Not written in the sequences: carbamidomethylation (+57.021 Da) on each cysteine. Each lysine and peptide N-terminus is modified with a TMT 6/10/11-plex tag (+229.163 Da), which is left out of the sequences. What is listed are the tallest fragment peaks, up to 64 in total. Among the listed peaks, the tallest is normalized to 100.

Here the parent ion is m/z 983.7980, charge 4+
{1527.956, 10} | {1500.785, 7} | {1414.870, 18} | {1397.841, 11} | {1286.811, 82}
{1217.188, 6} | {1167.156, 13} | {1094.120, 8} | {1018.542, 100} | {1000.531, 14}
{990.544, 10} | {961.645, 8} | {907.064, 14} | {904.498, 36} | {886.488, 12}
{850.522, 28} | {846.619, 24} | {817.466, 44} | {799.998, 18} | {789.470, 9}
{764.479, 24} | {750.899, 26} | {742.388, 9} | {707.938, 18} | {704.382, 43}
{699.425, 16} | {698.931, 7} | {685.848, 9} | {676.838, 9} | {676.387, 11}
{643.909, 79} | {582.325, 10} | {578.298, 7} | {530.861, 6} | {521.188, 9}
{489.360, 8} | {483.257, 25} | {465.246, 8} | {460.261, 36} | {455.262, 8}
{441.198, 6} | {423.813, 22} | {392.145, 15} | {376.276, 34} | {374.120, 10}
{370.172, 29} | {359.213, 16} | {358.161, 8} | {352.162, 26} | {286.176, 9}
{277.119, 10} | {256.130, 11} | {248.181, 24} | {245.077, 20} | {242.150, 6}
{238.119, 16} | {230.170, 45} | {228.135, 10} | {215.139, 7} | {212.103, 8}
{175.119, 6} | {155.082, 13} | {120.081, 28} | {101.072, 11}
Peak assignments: 376.28 (y1 +K); 489.36 (y2 +L); 846.62 (y3 +K); 423.81 (y3^2); 961.65 (y4 +D); 530.86 (y5^2 +V); 1286.81 (y7 +PE); 643.91 (y7^2); 1414.87 (y8 +Q); 707.94 (y8^2); 1527.96 (y9 +L); 764.48 (y9^2); 800.00 (y10^2 +A); 850.52 (y11^2 +T); 907.06 (y12^2 +I); 1167.16 (y16^2); 359.21 (b1 +E); 460.26 (b2 +T); 704.38 (b4 +PF); 817.47 (b5 +L); 904.50 (b6 +S); 1018.54 (b7 +N); 1500.79 (b12); 1397.84 (y8-NH3); 698.93 (y8-H2O^2); 699.43 (y8-NH3^2); 886.49 (b6-H2O); 1000.53 (b7-H2O); 676.39 (a4); 789.47 (a5); 990.54 (a7); 155.08 (int(PG)); 212.10 (int(NP)); 215.14 (int(IT)); 228.14 (int(NL)); 238.12 (int(PGT-H2O)); 242.15 (int(LQ)); 245.08 (int(ED)); 256.13 (int(PGT)); 277.12 (int(FE)); 286.18 (int(ITA)); 358.16 (int(DEI)); 370.17 (int(NPGT)); 374.12 (int(EDE)); 392.15 (int(FED)); 441.20 (int(PEVD)); 483.26 (int(PGTNL)); 521.19 (int(FEDE)); 582.33 (int(PGTNLV)); 101.07 (immonium Q); 120.08 (immonium F); 230.17 (intact tag)
Best match: ETPFLSNPGTNLVFEDEITALQPEVDKLK [99%]
Chemical formula: C170[13C]12H290N37[15N]3O55
Intensity explained: 88%
Cleavages seen: 19 of 28
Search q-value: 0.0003
Protein: 5'-nucleotidase (NT5E, P21589)
Protein positions: 180-208
Order not fixed by the main ion series: P3-F4, P8-L12, F14-E17, P23-E24

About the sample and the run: Sample species: Homo sapiens. Protein digestion was performed with trypsin. Ion dissociation was performed by HCD.